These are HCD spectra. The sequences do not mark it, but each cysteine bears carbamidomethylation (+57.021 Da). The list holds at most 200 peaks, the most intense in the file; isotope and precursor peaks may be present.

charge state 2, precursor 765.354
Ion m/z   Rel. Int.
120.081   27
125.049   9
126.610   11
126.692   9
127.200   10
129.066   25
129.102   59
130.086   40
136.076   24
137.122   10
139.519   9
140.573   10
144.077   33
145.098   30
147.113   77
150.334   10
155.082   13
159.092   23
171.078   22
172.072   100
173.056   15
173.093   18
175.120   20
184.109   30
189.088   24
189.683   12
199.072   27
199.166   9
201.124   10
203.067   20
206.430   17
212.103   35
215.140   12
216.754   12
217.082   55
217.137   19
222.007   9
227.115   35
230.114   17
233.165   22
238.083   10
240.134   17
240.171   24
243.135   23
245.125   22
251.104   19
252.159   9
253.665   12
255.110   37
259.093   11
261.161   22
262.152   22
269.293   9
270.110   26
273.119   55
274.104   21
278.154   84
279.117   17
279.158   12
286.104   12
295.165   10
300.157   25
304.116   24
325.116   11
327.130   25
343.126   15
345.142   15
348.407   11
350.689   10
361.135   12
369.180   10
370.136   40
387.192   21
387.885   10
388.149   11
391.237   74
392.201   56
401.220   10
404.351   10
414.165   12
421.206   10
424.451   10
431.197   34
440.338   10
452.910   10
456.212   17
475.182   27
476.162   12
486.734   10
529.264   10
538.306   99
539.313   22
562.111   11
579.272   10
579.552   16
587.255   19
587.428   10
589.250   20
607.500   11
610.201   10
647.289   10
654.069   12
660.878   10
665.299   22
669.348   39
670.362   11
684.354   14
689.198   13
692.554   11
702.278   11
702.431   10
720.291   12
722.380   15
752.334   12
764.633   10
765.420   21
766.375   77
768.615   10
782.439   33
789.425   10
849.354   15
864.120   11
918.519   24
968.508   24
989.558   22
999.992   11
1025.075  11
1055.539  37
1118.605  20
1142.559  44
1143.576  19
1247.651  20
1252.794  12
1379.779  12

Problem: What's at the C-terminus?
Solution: Lysine, K.

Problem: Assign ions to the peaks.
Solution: y1 at 147.113 | y2 at 278.154 | y3 at 391.237 | y4 at 538.306 | y5 at 669.348 | y6 at 782.439 | y8 at 968.508 | y9 at 1055.539 | y10 at 1142.559 | b2 at 172.072 | b3 at 273.119 | b4 at 388.149 | b5 at 475.182 | y1-H2O at 129.102 | y1-NH3 at 130.086 | b3-H2O at 255.110 | b4-H2O at 370.136 | a2 at 144.077 | a3 at 245.125 | internal SGE at 274.104 | internal TDS-H2O at 286.104 | internal GEL at 300.157 | internal TDS at 304.116 | internal SSGE at 361.135 | internal SGEL at 387.192 | internal LMF at 392.201 | internal GELM at 431.197 | imm(F) at 120.081 | y2 iso1 at 279.158 | y4 iso1 at 539.313

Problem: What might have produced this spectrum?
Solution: (carb)-GATDSSGELMFLMK 99%